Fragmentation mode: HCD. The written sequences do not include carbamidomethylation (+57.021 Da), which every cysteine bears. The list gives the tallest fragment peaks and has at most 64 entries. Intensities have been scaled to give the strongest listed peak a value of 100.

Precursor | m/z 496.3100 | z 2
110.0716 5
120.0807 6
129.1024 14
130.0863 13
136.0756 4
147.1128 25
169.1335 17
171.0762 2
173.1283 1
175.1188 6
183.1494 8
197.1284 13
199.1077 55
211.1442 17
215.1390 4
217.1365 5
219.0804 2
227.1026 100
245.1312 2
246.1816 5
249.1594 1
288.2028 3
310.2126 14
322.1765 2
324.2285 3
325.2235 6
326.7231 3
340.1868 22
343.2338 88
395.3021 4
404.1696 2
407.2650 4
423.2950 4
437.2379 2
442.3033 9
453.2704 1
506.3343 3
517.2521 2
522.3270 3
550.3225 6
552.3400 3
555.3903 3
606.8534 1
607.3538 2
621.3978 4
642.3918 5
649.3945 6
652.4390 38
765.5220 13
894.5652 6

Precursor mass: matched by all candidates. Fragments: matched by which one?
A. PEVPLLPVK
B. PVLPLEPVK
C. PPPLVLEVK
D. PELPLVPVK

Option D, PELPLVPVK.

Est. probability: 0.90
Assigned peaks:
m/z 129.1024: y1-H2O
m/z 130.0863: y1-NH3
m/z 147.1128: y1
m/z 169.1335: internal VP-CO
m/z 183.1494: internal LP-CO
m/z 197.1284: internal VP
m/z 199.1077: a2
m/z 211.1442: internal LP
m/z 227.1026: b2
m/z 246.1816: y2
m/z 310.2126: internal PLV
m/z 322.1765: b3-H2O
m/z 324.2285: internal LPL
m/z 325.2235: y3-H2O
m/z 326.7231: y6++
m/z 340.1868: b3
m/z 343.2338: y3
m/z 407.2650: internal PLVP
m/z 423.2950: internal LPLV
m/z 437.2379: b4
m/z 442.3033: y4
m/z 453.2704: internal ELPL
m/z 506.3343: internal PLVPV
m/z 522.3270: a5
m/z 550.3225: b5
m/z 555.3903: y5
m/z 621.3978: a6
m/z 649.3945: b6
m/z 652.4390: y6
m/z 765.5220: y7
m/z 894.5652: y8